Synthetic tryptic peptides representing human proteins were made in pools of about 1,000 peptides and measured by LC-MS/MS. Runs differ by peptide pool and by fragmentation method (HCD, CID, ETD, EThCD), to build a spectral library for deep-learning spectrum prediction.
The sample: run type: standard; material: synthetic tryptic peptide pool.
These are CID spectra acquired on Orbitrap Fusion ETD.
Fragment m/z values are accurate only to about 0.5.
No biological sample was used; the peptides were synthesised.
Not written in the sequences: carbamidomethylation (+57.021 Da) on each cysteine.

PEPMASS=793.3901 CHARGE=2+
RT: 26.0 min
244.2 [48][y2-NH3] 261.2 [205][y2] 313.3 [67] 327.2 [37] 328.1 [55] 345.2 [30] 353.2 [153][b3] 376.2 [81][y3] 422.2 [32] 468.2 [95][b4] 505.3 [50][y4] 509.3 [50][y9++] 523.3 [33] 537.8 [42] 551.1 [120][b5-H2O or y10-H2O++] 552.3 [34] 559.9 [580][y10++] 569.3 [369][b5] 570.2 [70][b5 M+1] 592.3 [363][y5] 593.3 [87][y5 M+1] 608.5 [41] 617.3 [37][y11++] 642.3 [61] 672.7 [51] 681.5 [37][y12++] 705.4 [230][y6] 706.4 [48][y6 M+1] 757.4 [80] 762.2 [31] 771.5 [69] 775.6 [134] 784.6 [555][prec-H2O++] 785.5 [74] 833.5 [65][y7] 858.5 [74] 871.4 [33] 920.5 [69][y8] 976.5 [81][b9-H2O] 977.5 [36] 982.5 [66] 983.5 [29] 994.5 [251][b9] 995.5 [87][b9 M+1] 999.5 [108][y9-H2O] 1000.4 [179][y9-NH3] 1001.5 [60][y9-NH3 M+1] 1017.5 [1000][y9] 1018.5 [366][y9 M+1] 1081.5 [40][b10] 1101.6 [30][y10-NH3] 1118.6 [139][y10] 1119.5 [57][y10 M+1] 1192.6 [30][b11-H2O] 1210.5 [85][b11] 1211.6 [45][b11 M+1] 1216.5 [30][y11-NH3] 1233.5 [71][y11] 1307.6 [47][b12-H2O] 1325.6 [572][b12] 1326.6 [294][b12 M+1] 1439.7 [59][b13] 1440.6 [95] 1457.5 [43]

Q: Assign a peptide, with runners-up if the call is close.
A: (pyro)-QLQDTPSKISEDNK
Chance of being right: 99%

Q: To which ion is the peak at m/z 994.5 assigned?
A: m/z 994.5 = b9; the first 9 residues (QLQDTPSKI), charge 1+.

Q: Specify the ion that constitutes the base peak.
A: Ion: y9. m/z: 1017.5. Corresponds to the last 9 residues (PSKISEDNK), charge 1+.